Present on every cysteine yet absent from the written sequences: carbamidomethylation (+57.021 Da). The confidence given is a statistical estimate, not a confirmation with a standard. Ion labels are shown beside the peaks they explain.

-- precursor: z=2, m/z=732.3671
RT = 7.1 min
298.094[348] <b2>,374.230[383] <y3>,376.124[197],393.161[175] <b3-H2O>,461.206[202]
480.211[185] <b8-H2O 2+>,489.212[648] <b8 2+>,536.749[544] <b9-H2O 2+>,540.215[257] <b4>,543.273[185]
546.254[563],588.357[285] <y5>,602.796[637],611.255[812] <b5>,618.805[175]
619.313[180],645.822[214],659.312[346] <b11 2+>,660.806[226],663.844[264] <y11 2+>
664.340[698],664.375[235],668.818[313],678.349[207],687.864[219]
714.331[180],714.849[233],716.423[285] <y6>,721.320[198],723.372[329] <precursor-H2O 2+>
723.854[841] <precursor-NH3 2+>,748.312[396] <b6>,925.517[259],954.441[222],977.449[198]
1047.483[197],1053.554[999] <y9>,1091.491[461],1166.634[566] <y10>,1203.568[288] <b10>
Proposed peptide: HCLEAHQTLLNK [confident, 99%]
PTMs: only the fixed ones; Chemical formula: C62H102N20O19S; Calculated mass: 1462.7351 Da; Precursor error: -10.5 ppm; Share of listed intensity explained: 56%; Backbone bonds with an ion: 11 of 11; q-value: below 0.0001; Observed mass: 1462.720 Da; Order not fixed by the main ion series: none

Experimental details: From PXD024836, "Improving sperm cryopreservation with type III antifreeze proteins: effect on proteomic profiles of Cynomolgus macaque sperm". Sample details: organism: Macaca fascicularis; material: sperm. Enzymatic digestion was performed using trypsin. Instrument used: timsTOF Pro.